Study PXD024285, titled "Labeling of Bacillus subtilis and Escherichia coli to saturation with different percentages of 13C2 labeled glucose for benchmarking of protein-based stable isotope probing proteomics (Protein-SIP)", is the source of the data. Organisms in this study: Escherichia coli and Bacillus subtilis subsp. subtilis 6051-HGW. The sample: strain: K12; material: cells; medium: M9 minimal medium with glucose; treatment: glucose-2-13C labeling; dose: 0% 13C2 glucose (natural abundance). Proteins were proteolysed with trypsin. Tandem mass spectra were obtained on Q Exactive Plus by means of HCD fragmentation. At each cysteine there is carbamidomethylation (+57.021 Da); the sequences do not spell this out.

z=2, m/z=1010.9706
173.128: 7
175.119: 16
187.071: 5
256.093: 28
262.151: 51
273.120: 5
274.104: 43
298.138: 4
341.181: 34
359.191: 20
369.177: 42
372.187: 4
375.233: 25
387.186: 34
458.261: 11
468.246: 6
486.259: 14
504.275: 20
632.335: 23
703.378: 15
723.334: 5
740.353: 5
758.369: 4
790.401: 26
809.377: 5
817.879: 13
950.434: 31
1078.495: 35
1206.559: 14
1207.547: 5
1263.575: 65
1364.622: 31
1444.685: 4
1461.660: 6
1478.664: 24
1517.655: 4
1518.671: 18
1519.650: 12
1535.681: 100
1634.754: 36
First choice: ADSIVGNTGQQCSAQEISR
How sure: very high
Modifications: only the fixed ones
Molecular formula: C79H133N27O33S
Matched intensity: 91%
Bonds covered: 17 of 18
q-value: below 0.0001
Protein match: Mating pair stabilization protein TraN (traN, P24082)
Residues: 121-139
Matched peaks: 175.119 [y1+], 187.071 [b2+], 256.093 [b3-H2O+], 262.151 [y2+], 273.120 [GNT internal], 274.104 [b3+], 359.191 [a4+], 369.177 [b4-H2O+], 372.187 [VGNT internal], 375.233 [y3+], 387.186 [b4+], 458.261 [a5+], 468.246 [b5-H2O+], 486.259 [b5+], 504.275 [y4+], 632.335 [y5+], 703.378 [y6+], 740.353 [b8-H2O+], 758.369 [b8+], 790.401 [y7+], 809.377 [y15-NH3++], 817.879 [y15++], 950.434 [y8+], 1078.495 [y9+], 1206.559 [y10+], 1263.575 [y11+], 1364.622 [y12+], 1478.664 [y13+], 1517.655 [b15+], 1518.671 [y14-NH3+], 1535.681 [y14+], 1634.754 [y15+]